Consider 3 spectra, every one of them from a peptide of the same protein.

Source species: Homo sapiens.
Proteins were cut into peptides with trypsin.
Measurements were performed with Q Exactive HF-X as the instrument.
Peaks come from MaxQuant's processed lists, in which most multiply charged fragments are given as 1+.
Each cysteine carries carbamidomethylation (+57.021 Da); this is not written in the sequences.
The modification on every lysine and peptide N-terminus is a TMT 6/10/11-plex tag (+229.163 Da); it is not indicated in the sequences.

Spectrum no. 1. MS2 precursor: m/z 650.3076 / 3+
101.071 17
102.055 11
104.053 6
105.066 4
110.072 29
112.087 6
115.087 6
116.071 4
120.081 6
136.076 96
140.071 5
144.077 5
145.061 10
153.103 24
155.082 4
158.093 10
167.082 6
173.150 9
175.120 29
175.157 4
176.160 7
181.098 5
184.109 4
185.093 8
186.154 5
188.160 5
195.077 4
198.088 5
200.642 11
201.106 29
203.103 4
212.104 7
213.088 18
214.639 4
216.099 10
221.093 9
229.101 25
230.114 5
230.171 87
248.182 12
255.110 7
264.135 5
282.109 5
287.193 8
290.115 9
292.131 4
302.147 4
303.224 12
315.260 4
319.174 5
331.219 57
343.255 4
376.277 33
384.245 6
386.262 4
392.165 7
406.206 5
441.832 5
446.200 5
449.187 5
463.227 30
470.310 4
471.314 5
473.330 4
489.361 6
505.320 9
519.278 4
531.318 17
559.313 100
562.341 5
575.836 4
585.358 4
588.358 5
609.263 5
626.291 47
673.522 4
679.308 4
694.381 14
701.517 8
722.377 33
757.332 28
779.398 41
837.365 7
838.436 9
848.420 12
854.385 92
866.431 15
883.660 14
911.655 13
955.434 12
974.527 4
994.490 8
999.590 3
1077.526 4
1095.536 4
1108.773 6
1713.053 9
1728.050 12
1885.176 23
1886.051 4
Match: TPMYGSQTPMYGSGSR (prob. 99%)
Peaks accounted for: 101.071 [Q immonium]; 104.053 [M immonium]; 112.087 [R-NH3 immonium]; 136.076 [Y immonium]; 145.061 [int. GS]; 158.093 [y1-NH3]; 175.120 [y1]; 198.088 [int. SQ-H2O]; 201.106 [int. PM-CO]; 212.104 [int. QT-H2O]; 216.099 [int. SQ]; 221.093 [int. YG]; 229.101 [int. PM]; 230.114 [int. QT]; 230.171 [whole tag]; 302.147 [y3-NH3]; 303.224 [a1]; 319.174 [y3]; 331.219 [b1]; 392.165 [int. PMY]; 406.206 [y4]; 446.200 [y5-NH3]; 449.187 [int. PMYG]; 463.227 [y5]; 531.318 [a3]; 559.313 [b3]; 609.263 [y6-NH3]; 626.291 [y6]; 694.381 [a4]; 722.377 [b4]; 757.332 [y7]; 779.398 [b5]; 837.365 [y8-NH3]; 838.436 [a6]; 848.420 [b6-H2O]; 854.385 [y8]; 866.431 [b6]; 955.434 [y9]; 994.490 [b7]; 1077.526 [b8-H2O]; 1095.536 [b8]

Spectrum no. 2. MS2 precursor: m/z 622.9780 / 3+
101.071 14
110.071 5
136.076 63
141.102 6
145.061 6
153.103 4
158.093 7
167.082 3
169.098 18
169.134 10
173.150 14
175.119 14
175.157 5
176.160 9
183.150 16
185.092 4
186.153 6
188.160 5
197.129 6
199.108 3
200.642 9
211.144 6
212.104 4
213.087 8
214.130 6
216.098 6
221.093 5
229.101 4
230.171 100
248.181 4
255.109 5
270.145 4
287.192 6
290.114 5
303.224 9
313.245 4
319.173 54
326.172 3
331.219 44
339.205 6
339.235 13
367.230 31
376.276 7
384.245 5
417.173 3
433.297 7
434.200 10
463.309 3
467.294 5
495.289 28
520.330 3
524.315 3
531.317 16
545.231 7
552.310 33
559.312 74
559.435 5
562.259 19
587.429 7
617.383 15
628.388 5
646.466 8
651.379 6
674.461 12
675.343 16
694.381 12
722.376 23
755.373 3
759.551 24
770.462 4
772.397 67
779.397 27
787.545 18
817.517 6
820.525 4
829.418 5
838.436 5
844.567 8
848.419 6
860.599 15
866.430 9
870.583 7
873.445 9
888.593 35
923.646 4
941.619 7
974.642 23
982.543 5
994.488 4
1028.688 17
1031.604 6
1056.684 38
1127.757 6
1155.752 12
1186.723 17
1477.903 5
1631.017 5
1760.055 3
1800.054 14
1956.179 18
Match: TPMYGSQTPLQDGSR (prob. 99%)
Peaks accounted for: 101.071 [Q immonium]; 136.076 [Y immonium]; 158.093 [y1-NH3]; 175.119 [y1]; 230.171 [whole tag]; 303.224 [a1]; 319.173 [y3]; 331.219 [b1]; 339.205 [int. PLQ]; 417.173 [y4-NH3]; 434.200 [y4]; 531.317 [a3]; 545.231 [y5-NH3]; 559.312 [b3]; 562.259 [y5]; 675.343 [y6]; 694.381 [a4]; 722.376 [b4]; 755.373 [y7-NH3]; 772.397 [y7]; 779.397 [b5]; 838.436 [a6]; 848.419 [b6-H2O]; 866.430 [b6]; 873.445 [y8]; 994.488 [b7]

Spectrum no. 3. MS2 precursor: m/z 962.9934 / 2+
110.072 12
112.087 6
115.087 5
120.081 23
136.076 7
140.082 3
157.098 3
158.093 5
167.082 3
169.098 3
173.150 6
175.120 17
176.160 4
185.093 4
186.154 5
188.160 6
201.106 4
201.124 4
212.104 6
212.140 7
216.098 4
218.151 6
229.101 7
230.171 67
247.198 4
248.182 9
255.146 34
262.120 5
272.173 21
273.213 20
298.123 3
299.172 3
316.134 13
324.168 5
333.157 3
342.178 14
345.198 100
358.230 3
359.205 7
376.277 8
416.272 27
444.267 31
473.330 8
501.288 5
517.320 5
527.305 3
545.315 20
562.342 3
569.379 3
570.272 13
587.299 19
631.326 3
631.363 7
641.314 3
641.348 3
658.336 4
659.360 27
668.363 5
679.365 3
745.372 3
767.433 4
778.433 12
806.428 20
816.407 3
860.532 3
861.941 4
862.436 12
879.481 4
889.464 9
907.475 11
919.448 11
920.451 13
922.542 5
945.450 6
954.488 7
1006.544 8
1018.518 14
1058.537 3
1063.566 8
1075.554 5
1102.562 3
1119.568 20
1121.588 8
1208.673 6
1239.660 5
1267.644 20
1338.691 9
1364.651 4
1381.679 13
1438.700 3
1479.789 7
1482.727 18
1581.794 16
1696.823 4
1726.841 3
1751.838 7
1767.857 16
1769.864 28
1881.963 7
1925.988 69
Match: DVTNFTVGGFAPMSPR (prob. 99%)
Peaks accounted for: 112.087 [R-NH3 immonium]; 120.081 [F immonium]; 157.098 [int. VG]; 158.093 [y1-NH3]; 167.082 [int. SP-H2O]; 169.098 [int. AP]; 175.120 [y1]; 185.093 [int. SP]; 201.106 [int. PM-CO]; 201.124 [int. VT]; 216.098 [int. TN]; 229.101 [int. PM]; 230.171 [whole tag]; 255.146 [y2-NH3]; 262.120 [int. NF]; 272.173 [y2]; 298.123 [int. PMS-H2O]; 316.134 [int. PMS]; 333.157 [int. GGFA]; 342.178 [y3-NH3]; 345.198 [b1]; 359.205 [y3]; 416.272 [a2]; 444.267 [b2]; 517.320 [a3]; 527.305 [b3-H2O]; 545.315 [b3]; 570.272 [y5-NH3]; 587.299 [y5]; 631.363 [a4]; 641.314 [y6-NH3]; 641.348 [b4-H2O]; 658.336 [y6]; 659.360 [b4]; 778.433 [a5]; 806.428 [b5]; 879.481 [a6]; 889.464 [b6-H2O]; 907.475 [b6]; 919.448 [y9]; 954.488 [p-NH3++]; 1006.544 [b7]; 1018.518 [y10]; 1063.566 [b8]; 1119.568 [y11]; 1338.691 [b11]

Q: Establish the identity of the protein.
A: Transcription elongation factor SPT5 (SUPT5H, O00267).

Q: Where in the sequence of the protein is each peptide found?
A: DVTNFTVGGFAPMSPR (653-668), TPMYGSQTPMYGSGSR (768-783), TPMYGSQTPLQDGSR (784-798).

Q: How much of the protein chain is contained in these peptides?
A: Together they cover 47 out of 1087 residues (4%).